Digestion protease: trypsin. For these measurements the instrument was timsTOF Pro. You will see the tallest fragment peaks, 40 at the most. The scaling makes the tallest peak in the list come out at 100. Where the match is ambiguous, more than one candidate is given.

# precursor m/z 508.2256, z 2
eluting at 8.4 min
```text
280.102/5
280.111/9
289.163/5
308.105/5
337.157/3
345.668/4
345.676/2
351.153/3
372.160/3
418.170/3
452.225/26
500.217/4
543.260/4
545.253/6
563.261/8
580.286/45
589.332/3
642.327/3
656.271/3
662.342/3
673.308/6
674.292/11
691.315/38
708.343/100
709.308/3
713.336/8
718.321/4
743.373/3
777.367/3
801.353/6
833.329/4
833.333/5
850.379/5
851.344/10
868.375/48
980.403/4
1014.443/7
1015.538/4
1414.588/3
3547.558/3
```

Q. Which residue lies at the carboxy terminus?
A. R (arginine).

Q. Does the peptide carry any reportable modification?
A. Yes, this peptide carries carbamidomethylation on C2.

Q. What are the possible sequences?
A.
* FC[+57.0215]QQYNR (prob. 99%)

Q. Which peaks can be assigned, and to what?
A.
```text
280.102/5 ?
280.111/9 a2
289.163/5 y2
308.105/5 b2
337.157/3 ?
345.668/4 ?
345.676/2 ?
351.153/3 ?
372.160/3 ?
418.170/3 ?
452.225/26 y3
500.217/4 ?
543.260/4 ?
545.253/6 ?
563.261/8 y4-NH3
580.286/45 y4
589.332/3 ?
642.327/3 ?
656.271/3 ?
662.342/3 ?
673.308/6 ?
674.292/11 ?
691.315/38 y5-NH3
708.343/100 y5
709.308/3 ?
713.336/8 ?
718.321/4 ?
743.373/3 ?
777.367/3 ?
801.353/6 ?
833.329/4 ?
833.333/5 ?
850.379/5 ?
851.344/10 y6-NH3
868.375/48 y6
980.403/4 ?
1014.443/7 ?
1015.538/4 ?
1414.588/3 ?
3547.558/3 ?
```